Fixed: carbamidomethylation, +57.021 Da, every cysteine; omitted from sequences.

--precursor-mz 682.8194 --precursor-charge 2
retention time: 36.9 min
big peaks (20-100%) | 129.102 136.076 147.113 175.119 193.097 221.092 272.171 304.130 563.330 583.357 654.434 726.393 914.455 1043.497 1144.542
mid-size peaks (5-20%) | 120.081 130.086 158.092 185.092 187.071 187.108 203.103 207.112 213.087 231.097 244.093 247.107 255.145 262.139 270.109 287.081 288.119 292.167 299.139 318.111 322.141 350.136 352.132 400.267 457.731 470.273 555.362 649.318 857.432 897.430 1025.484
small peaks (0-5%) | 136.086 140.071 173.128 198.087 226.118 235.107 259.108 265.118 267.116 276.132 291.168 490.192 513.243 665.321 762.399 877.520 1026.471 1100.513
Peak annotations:
- 175.12: y1 +R
- 272.17: y2 +P
- 400.27: y3 +K
- 563.33: y4 +Y
- 726.39: y5 +Y
- 857.43: y6 +M
- 914.46: y7 +G
- 457.73: y7 2+
- 1043.50: y8 +E
- 1144.54: y9 +T
- 221.09: b2 +GY
- 322.14: b3 +T
- 158.09: y1-NH3
- 255.15: y2-NH3
- 897.43: y7-NH3
- 1025.48: y8-H2O
- 1026.47: y8-NH3
- 513.24: y8-H2O 2+
- 304.13: b3-H2O
- 490.19: b5-H2O
- 193.10: a2
- 187.07: int. EG
- 203.10: int. TE-CO
- 213.09: int. TE-H2O
- 231.10: int. TE
- 247.11: int. YT-H2O
- 265.12: int. YT
- 270.11: int. TEG-H2O
- 288.12: int. TEG
- 292.17: int. YK
- 318.11: int. EGM
- 352.13: int. GMY
- 136.08: imm Y
Candidate: GYTEGMYYKPR 0.99
Elemental formula: C62H89N15O18S | Backbone bonds with an ion: 9 of 10 | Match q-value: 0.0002 | From protein: DNA polymerase III subunit alpha (dnaE, Q73IZ1) | Location: 111-121 | Organism: Treponema denticola | Residues the ladder does not order: G1-Y2

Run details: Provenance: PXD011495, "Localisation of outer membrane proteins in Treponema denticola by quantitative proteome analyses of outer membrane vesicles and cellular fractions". In terms of species, the sample is from Treponema denticola ATCC 35405. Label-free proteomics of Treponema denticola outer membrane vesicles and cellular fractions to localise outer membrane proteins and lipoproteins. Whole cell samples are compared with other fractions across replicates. Experimental condition: strain: ATCC 35405. The protease used was trypsin. Measurements were performed with Q Exactive as the instrument.